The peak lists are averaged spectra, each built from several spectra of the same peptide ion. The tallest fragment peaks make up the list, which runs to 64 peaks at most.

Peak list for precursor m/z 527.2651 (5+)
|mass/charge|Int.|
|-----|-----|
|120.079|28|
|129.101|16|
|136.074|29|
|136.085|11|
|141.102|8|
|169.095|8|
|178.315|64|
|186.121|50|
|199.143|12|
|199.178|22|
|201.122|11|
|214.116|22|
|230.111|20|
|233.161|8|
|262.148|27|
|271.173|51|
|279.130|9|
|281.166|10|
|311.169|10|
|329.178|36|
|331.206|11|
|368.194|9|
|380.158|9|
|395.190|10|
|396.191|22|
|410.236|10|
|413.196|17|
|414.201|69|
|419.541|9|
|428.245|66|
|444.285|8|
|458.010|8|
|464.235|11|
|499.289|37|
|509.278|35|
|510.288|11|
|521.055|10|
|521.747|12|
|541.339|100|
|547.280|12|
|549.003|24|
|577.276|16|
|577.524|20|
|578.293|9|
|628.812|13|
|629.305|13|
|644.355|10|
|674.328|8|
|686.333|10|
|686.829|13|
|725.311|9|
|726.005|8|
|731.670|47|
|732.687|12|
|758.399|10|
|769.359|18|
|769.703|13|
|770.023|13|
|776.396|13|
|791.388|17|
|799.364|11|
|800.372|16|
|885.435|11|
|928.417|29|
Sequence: NVLLGDNHGLDIDTLDKDVAHDSR
Chance of being right: 99%
Elemental formula: C110H178N34O41 | Theoretical neutral mass: 2631.2889 Da | Explained intensity: 26% | Cleavages seen: 13 of 23 | Species: Escherichia coli
Peak annotations:
186.121 → a2
214.116 → b2
262.148 → y2
419.541 → y11+++
464.235 → y8++
521.747 → y9++
578.293 → y10++
628.812 → y11++
629.305 → y11++ isotope
674.328 → y18+++
686.333 → y12++
686.829 → y12++ isotope
731.670 → y20+++
769.359 → y21+++
769.703 → y21+++ isotope
791.388 → y14-H2O++
799.364 → y7
800.372 → y14++
885.435 → y16++

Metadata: Sample source (organism): Escherichia coli. Precursors were fragmented using HCD.